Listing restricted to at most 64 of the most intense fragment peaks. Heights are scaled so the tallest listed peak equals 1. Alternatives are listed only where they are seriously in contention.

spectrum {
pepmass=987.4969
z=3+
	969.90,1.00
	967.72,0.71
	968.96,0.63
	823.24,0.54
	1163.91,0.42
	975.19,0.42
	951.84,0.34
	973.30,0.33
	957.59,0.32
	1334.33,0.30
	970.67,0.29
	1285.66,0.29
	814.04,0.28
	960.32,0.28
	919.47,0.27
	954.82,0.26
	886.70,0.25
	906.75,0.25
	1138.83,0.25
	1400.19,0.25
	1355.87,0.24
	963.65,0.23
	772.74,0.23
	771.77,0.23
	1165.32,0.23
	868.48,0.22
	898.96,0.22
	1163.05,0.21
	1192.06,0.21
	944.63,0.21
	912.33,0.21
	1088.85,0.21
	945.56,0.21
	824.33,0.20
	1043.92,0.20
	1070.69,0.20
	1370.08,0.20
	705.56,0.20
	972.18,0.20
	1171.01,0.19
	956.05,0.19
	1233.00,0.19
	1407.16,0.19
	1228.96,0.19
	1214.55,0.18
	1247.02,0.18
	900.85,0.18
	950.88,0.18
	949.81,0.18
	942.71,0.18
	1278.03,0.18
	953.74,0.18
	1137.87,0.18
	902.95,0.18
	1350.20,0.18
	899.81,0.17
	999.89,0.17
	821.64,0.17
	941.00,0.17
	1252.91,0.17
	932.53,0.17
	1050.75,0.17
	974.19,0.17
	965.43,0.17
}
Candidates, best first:
1) TLSSTAQTTIEIDSLFDGIDFNTTITR: possible, 60%
Neutral mass: 2959.469 Da
Fragment assignments: 705.56 is y6; 941.00 is b18++; 967.72 is y8; 1334.33 is b25-H2O++

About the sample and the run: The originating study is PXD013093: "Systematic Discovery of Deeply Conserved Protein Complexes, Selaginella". The sample analysed here came from Selaginella moellendorffii. Experimental condition: run type: fraction series; material: green tissue; extract: native protein extract, size exclusion chromatography; fraction: SEC fraction 20. The sample was digested using trypsin. The data come from Orbitrap Fusion Lumos. Low-resolution MS/MS; allow 0.5 m/z on fragment masses.